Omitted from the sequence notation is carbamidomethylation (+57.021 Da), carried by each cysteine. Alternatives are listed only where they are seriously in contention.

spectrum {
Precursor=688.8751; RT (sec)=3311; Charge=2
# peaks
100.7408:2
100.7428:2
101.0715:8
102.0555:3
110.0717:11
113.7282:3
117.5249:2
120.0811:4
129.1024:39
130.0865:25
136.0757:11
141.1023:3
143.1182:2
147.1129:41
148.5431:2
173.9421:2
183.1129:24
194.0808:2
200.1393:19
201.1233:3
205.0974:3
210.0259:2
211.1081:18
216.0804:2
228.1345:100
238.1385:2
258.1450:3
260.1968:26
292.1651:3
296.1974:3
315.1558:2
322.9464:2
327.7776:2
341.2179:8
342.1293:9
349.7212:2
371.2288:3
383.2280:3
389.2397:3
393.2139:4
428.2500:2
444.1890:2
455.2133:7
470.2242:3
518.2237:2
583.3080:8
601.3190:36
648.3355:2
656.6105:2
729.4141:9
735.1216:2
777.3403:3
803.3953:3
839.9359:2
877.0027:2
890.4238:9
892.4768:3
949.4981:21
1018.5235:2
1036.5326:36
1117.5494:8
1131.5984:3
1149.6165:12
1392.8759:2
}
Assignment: LNLSGYKPDEIK, probability 0.99
Calculated mass: 1375.7347 Da
Precursor mass error: +0.7 ppm
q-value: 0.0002
Measured neutral mass: 1375.736 Da
Residues the ladder does not order: L1-N2, P8-D9
Assigned peaks: 102.0555 [imm. E], 129.1024 [y1-H2O], 130.0865 [y1-NH3], 136.0757 [imm. Y], 147.1129 [y1], 183.1129 [internal LS-H2O], 200.1393 [a2], 201.1233 [internal LS], 211.1081 [b2-NH3], 228.1345 [b2], 258.1450 [internal LSG], 260.1968 [y2], 292.1651 [internal YK], 341.2179 [b3], 342.1293 [internal PDE], 371.2288 [y3-H2O], 389.2397 [y3], 428.2500 [b4], 455.2133 [internal PDEI], 470.2242 [internal KPDE], 583.3080 [y5-H2O], 601.3190 [y5], 648.3355 [b6], 729.4141 [y6], 892.4768 [y7], 949.4981 [y8], 1018.5235 [y9-H2O], 1036.5326 [y9], 1117.5494 [b10], 1131.5984 [y10-H2O], 1149.6165 [y10]

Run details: Proteins were digested with trypsin. Spectra from Q Exactive.